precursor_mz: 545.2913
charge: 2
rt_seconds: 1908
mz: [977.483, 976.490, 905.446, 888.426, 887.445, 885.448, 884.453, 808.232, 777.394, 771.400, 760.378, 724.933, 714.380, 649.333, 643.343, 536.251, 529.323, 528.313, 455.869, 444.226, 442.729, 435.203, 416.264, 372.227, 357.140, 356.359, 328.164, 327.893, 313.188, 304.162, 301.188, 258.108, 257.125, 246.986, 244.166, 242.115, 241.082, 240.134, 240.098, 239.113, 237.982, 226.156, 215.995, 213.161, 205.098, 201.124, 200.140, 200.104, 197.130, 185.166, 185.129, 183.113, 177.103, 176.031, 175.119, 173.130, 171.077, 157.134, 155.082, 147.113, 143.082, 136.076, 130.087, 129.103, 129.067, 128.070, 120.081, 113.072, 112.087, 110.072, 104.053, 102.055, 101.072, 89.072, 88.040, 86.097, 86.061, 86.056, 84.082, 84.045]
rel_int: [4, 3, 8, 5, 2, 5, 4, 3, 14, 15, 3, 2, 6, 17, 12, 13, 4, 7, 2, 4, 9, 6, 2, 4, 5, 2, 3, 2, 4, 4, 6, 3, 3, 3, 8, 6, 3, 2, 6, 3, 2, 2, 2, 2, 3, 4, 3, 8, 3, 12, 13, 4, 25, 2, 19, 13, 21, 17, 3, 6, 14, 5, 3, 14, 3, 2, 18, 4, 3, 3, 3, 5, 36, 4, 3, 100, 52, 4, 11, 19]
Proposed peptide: LAQQLTMER, probability 99%
Theoretical neutral mass: 1088.5648 Da
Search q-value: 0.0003
From protein: Protein NOXP20 (FAM114A1, Q8IWE2)
Stretches of unproven order: none
Peak assignments: y1 (175.119); y2 (304.162); y3 (435.203); y4 (536.251); y5 (649.333); y6 (777.394); y7 (905.446); y8 (976.490); b2 (185.129); b3 (313.188); y7-H2O (887.445); y7-NH3 (888.426); y7-H2O(2+) (444.226); a2 (157.134); internal-AQQ (328.164); immonium E-H2O (84.045); immonium L/I (86.097); immonium Q (101.072); immonium E (102.055); immonium M (104.053); immonium R-NH3 (112.087)

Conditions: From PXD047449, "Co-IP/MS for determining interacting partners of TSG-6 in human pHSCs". The sample was prepared from Homo sapiens. Protein digestion was performed with trypsin. The instrument in this experiment was Orbitrap Fusion; ions were fragmented by HCD.